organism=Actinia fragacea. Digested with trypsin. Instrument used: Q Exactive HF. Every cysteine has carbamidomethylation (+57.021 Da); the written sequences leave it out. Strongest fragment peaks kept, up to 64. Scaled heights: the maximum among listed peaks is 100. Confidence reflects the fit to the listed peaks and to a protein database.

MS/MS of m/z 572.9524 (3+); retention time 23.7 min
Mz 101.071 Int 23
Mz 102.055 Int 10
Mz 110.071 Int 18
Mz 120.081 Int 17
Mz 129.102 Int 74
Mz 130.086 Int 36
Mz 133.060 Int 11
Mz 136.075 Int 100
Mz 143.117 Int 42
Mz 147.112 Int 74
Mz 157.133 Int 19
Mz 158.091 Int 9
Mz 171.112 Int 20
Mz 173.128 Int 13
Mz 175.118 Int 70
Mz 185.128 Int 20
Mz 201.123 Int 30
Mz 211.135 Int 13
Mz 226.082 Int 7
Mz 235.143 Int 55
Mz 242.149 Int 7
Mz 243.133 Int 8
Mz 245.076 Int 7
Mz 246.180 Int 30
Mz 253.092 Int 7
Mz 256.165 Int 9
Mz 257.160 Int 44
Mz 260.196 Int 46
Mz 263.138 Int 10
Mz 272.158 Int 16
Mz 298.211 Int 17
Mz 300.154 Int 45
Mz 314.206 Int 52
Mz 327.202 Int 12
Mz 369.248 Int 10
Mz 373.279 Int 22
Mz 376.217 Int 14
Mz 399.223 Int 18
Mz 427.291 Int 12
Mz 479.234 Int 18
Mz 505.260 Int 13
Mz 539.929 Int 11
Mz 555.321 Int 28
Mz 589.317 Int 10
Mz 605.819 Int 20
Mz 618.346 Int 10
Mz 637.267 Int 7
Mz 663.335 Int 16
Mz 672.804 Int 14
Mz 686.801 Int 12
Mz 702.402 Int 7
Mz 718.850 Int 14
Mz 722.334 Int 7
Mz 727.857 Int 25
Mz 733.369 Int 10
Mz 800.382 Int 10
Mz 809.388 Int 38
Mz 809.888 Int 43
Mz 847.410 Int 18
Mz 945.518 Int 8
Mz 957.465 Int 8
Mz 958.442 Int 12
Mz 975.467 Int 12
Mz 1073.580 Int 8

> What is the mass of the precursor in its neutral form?
Evaluating 3 × (m/z − 1.00728) gives 1715.835 Da.

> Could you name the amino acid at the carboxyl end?
Lysine [K].

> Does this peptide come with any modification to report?
No, there is none to report.

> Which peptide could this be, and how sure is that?
VYEDHQDKIDEVVK
Estimated confidence: very strong, 99%

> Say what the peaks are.
101.071	imm. Q
102.055	imm. E
110.071	imm. H
129.102	y(1)-H2O
130.086	y(1)-NH3
136.075	imm. Y
147.112	y(1)
173.128	y(3)(2+)
235.143	a(2)
246.180	y(2)
263.138	b(2)
539.929	y(13)(3+)
589.317	y(5)
605.819	y(10)(2+)
663.335	y(11)(2+)
686.801	b(11)(2+)
702.402	y(6)
718.850	y(12)-H2O(2+)
727.857	y(12)(2+)
800.382	y(13)-H2O(2+)
809.388	y(13)(2+)
809.888	y(13)(2+) M+1
945.518	y(8)
1073.580	y(9)